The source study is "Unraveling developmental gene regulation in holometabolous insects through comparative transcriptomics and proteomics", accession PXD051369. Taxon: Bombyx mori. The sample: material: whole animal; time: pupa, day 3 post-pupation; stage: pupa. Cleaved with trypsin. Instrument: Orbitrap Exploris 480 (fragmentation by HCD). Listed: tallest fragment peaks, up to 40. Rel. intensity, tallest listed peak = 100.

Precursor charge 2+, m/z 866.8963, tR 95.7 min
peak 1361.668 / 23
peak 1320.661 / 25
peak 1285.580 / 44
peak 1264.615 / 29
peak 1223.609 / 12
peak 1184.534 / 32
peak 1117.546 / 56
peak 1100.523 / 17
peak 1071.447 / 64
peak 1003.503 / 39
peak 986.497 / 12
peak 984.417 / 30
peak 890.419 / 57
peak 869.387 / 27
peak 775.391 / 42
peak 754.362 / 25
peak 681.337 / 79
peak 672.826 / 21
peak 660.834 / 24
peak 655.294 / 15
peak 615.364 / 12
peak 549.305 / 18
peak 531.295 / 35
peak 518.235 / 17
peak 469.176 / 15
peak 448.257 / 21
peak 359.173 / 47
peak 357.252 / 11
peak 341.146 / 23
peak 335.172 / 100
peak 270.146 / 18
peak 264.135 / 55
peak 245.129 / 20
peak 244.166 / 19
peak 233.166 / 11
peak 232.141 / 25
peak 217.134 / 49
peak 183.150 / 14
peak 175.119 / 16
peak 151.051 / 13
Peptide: C[Pyro-carbamidomethyl]DLPFNLDC[Carbamidomethyl]SQRPK
Posterior probability: 0.70
Other candidates: none close
Matched peaks: 244.166 y2 | 359.173 internal-PFN | 469.176 b4 | 615.364 y5 | 672.826 y11-17^2 | 681.337 y11^2 | 775.391 y6 | 890.419 y7 | 1003.503 y8 | 1100.523 y9-17 | 1117.546 y9 | 1264.615 y10 | 1361.668 y11